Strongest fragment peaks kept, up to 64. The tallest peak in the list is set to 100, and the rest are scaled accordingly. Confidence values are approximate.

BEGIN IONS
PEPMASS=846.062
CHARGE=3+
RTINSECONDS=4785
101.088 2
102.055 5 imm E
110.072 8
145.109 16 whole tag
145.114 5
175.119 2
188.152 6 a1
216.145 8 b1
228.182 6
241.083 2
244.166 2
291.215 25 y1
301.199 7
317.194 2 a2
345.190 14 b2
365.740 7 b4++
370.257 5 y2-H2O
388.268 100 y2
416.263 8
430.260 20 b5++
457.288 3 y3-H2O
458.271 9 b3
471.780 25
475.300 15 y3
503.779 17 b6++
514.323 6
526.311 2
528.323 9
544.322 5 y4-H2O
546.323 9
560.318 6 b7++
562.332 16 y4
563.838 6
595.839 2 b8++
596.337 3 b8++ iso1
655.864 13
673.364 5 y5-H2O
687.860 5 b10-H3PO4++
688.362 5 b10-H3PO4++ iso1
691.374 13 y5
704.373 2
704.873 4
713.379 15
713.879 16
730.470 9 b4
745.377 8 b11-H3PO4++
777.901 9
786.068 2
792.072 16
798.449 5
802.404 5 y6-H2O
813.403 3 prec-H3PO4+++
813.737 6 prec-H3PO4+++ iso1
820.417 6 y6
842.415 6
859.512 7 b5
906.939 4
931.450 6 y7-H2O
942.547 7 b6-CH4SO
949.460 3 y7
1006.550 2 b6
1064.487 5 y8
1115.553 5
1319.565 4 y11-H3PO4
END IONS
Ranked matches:
#1 [iTRAQ4plex]-AEIK[iTRAQ4plex]EM[Oxidation]LAS[Phospho]DDEEESSPK[iTRAQ4plex]: almost certain
Formula: C94[13C]9H171N23[15N]3O43PS
Monoisotopic mass: 2535.1665 Da
Bonds covered: 16 of 17
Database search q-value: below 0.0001
Organism: Mus musculus
Residues the ladder does not order: S9-D10

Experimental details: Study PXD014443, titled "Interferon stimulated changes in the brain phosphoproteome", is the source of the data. Material from Mus musculus was analysed. Recorded for this sample: material: primary astrocytes; extract: singly phosphorylated peptides; fraction: 2. The sample was digested using trypsin. Note that the instrument was Q Exactive.